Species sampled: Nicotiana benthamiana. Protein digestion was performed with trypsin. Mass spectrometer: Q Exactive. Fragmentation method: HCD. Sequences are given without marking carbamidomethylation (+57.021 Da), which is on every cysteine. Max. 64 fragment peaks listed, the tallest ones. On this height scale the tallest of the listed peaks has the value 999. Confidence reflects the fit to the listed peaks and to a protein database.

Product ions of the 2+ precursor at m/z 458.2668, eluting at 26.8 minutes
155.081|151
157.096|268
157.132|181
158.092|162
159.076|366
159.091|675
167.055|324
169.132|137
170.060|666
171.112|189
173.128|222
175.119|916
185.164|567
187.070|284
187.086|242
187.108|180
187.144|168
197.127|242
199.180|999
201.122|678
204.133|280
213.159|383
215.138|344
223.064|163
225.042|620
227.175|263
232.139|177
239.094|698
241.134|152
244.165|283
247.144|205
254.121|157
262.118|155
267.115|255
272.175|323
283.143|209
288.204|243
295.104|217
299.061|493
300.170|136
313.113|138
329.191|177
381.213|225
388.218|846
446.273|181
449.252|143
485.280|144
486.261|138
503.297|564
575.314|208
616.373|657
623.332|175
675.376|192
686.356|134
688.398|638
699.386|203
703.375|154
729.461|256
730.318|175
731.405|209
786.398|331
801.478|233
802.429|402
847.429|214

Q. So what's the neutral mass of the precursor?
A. Using (m/z − 1.00728) × 2, the mass is 914.519 Da.

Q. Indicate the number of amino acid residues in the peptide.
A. Residues: 8.

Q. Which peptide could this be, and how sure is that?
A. DALLQSLR, 0.95

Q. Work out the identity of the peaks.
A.
  158.092 y1-17
  159.076 a2
  175.119 y1
  187.070 b2
  288.204 y2
  485.280 y4-18
  486.261 y4-17
  503.297 y4
  616.373 y5
  729.461 y6

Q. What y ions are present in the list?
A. y1, y2, y4, y5 and y6.

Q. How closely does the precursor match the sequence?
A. Error +0.6 ppm vs. calculated m/z 458.2665.

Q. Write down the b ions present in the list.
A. b2.